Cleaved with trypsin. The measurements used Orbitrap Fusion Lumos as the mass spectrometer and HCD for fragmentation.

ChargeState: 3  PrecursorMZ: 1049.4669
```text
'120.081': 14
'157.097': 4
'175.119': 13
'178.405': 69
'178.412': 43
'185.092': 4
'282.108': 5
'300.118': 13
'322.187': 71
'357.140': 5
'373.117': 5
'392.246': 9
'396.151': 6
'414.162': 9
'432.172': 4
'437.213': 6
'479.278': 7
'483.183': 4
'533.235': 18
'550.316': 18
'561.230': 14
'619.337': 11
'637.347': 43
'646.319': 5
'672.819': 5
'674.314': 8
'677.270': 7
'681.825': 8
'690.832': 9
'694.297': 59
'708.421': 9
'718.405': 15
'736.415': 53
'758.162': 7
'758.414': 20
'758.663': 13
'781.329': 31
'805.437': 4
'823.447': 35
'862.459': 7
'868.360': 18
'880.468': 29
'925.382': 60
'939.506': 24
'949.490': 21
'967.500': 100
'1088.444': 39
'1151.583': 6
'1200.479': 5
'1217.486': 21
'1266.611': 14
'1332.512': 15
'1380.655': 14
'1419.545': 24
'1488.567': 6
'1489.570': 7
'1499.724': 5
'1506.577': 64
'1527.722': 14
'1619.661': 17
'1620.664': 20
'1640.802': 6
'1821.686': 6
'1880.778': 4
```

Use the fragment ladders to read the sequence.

The 3+ precursor ion, m/z 1049.4669, has neutral mass 3145.379 Da.

In the y series, reading runs from the C-terminus and begins at water plus a proton (19.018):
y1 175.119: +156.101 = R
y2 322.187: +147.068 = F
y3 437.213: +115.026 = D
y5 694.297: +257.084 = possibly C(+57.02) + P, or E + Q
y6 781.329: +87.032 = S
y7 868.360: +87.031 = S
y8 925.382: +57.022 = G
y9 1088.444: +163.062 = Y
y10 1217.486: +129.042 = E
y11 1332.512: +115.026 = D
y12 1419.545: +87.033 = S
y13 1506.577: +87.032 = S
y14 1619.661: +113.084 = L/I
y? 1880.778: +261.117 = possibly F + N
End of the y ladder to MH+: 1265.61 = an open gap

From the N-terminus, the b series, with one proton (1.007) as its origin:
b1 392.246: +391.239 = S with the terminal +304.21
b2 479.278: +87.032 = S
b3 550.316: +71.038 = A
b4 637.347: +87.031 = S
b5 736.415: +99.068 = V
b6 823.447: +87.032 = S
b7 880.468: +57.021 = G
b8 967.500: +87.032 = S
b10 1151.583: +184.083 = possibly P + S
b11 1266.611: +115.028 = D
b? 1380.655: +114.044 = possibly N, or G + G
b? 1527.722: +147.067 = F
b? 1640.802: +113.080 = L/I

Combined: (+304.21)-SSASVSGS{184.083}D{114.044}FLSSDEYGSS{257.084}DFR. These steps give only the mass of each gap. Leu and Ile weigh the same, so both are written L.

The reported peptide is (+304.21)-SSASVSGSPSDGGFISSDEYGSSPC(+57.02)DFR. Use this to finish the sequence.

Gap 184.083 -> PS (184.085)
Gap 114.044 -> GG (114.043)
Gap 257.084 -> PC(+57.02) (257.083)
Peptide mass: 3145.374 Da (calculated).

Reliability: confident, 99%
Peak identities: Imm-F = 120.081, SP-28 internal = 157.097, y1 = 175.119, SP internal = 185.092, PSD-18 internal = 282.108, PSD internal = 300.118, y2 = 322.187, PSDG internal = 357.140, PC(+57.02)D internal = 373.117, b1 = 392.246, PSDGG internal = 414.162, y3 = 437.213, b2 = 479.278, b3 = 550.316, PSDGGF internal = 561.230, b4-18 = 619.337, b4 = 637.347, y5-17 = 677.270, y5 = 694.297, a5 = 708.421, b5-18 = 718.405, b5 = 736.415, y6 = 781.329, b6-18 = 805.437, b6 = 823.447, b7-18 = 862.459, y7 = 868.360, b7 = 880.468, y8 = 925.382, a8 = 939.506, b8-18 = 949.490, b8 = 967.500, y9 = 1088.444, b10 = 1151.583, y10 = 1217.486, b11 = 1266.611, y11 = 1332.512, b13 = 1380.655, y12 = 1419.545, y13-18 = 1488.567, y13-18 M+1 = 1489.570, a14 = 1499.724, y13 = 1506.577, b14 = 1527.722, y14 = 1619.661, y14 M+1 = 1620.664, b15 = 1640.802, y17 = 1880.778